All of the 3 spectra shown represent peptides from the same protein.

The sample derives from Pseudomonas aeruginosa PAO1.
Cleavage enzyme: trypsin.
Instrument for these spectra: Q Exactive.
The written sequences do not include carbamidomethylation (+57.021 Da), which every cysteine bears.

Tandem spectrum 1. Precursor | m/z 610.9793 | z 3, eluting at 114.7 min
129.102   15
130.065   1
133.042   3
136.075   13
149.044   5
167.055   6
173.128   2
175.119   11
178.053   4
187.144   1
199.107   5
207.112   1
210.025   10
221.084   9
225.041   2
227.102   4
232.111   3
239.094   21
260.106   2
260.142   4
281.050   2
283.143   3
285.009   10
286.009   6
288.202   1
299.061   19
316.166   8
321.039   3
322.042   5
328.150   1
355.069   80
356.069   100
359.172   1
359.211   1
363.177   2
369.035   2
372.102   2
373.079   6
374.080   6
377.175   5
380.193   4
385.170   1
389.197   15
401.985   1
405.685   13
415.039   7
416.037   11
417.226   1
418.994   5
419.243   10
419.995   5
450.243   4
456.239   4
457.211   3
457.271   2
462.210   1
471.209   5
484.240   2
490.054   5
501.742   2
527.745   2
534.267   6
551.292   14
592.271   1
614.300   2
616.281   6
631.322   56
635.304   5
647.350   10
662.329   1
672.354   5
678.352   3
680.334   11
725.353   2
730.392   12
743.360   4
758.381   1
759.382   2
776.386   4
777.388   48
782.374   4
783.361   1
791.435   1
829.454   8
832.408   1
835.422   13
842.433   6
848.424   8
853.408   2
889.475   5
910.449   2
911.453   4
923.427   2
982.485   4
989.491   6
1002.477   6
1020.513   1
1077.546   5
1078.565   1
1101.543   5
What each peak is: y1+ +R at 175.119, y2+ +L at 288.202, y3+ +M at 419.243, y4+ +D at 534.267, y5+ +P at 631.322, y5++ at 316.166, y6+ +V at 730.392, y7+ +V at 829.454, y8+ +C at 989.491, b2+ +MK at 260.142, b3+ +V at 359.211, b8+ at 842.433, b9+ +C at 1002.477, b9++ at 501.742, b10+ +V at 1101.543, y5-NH3+ at 614.300, y14-H2O++ at 777.388, int. PTE at 328.150, int. VCV at 359.172, int. PTEG at 385.170, int. PDML at 457.211, int. PTEGV at 484.240, imm. C(cam) at 133.042
Candidate sequences:
  MKVPTEGVCVVPDMLR (almost certain)
Likely co-fragmented peptide: SIKVEDYFAPETFQR (3+), giving y3+ at 450.243, y4+ at 551.292, b6+ at 672.354, y5+ at 680.334, b7+ at 835.422, y7+ at 848.424, b8+ at 982.485

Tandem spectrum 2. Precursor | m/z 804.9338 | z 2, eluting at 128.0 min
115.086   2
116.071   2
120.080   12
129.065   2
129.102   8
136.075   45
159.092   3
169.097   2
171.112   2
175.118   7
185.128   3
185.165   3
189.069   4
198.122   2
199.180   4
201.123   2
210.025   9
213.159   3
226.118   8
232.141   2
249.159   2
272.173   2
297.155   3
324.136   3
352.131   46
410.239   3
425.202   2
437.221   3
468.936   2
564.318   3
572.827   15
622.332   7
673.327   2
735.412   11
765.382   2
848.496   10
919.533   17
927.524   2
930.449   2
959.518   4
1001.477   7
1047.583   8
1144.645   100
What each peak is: y1+ +R at 175.118, y2+ +G at 232.141, y5+ +NYL at 622.332, y6+ +L at 735.412, y7+ +L at 848.496, y8+ +A at 919.533, y9+ +Q at 1047.583, y10+ +P at 1144.645, y10++ at 572.827, b2+ +MG at 189.069, b3+ +Y at 352.131, y10-NH3++ at 564.318, a3+ at 324.136, int. LG at 171.112, int. AL at 185.128, int. PQ-CO at 198.122, int. PQ at 226.118, int. PQA at 297.155, int. LPQA at 410.239, imm. Y at 136.075
Candidate sequences:
  MGYLPQALLNYLGR (almost certain)

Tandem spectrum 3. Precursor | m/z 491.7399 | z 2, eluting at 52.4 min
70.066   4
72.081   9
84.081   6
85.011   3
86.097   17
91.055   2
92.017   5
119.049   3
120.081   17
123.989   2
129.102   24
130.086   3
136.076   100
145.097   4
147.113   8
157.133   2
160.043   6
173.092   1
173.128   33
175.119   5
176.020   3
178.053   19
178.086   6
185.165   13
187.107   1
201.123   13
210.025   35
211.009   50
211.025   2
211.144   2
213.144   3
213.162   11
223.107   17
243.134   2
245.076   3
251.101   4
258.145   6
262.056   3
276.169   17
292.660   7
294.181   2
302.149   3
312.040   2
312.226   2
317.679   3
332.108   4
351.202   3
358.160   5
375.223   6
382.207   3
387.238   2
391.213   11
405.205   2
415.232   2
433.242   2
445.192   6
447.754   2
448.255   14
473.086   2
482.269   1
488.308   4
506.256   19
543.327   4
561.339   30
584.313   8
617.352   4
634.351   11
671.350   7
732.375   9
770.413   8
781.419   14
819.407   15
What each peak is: y1+ +K at 147.113, y3+ +VE at 375.223, y4+ +L at 488.308, y5+ +E at 617.352, y6+ +D at 732.375, y7+ +S at 819.407, b2+ +YS at 251.101, y1-H2O+ at 129.102, y1-NH3+ at 130.086, y2-H2O+ at 258.145, a2+ at 223.107, int. SDE at 332.108, int. DEL at 358.160, int. SDEL at 445.192, imm. V at 72.081, imm. K-NH3 at 84.081, imm. L/I at 86.097, imm. Y at 136.076
Candidate sequences:
  YSDELVEK (almost certain)

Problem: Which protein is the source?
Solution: Glutamate--tRNA ligase (gltX, Q9XCL6).

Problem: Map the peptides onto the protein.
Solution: YSDELVEK (94-101), MKVPTEGVCVVPDMLR (156-171), MGYLPQALLNYLGR (267-280).

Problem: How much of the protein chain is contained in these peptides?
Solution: They account for 38 of the protein's 494 residues (8%).